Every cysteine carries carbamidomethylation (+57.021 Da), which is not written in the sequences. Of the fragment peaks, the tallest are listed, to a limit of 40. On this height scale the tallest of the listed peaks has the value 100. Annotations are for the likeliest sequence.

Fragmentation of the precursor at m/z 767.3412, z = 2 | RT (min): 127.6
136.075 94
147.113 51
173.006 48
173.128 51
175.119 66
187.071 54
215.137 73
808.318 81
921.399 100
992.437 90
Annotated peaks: 175.119 y1, 808.318 y6, 921.399 y7, 992.437 y8, 187.071 b2
Sequences that fit:
* DAINQAIDEEMER (probable)
Calculated monoisotopic mass: 1532.6777 Da
Mass error: -6.4 ppm
Backbone bonds with an ion: 5 of 12
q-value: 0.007
Residues whose order the peaks leave open: D1-A2, I3-Q5, D8-E12

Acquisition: The study asks how marine diatoms respond at the proteome level to scarce zinc and cobalt, and identifies two Zn/Co responsive proteins (ZCRP-A and ZCRP-B). In this dataset, Thalassiosira pseudonana cultures grown with added zinc (no cobalt) or with a range of added cobalt (no zinc) were analysed by label-free global proteomics. Conditions of this sample: organism: Thalassiosira pseudonana; strain: CCMP1335; material: whole cells; treatment: zinc added (no cobalt); time: log phase; medium: EDTA-buffered trace metal seawater medium. The proteins had been digested by trypsin. The instrument used was Q Exactive.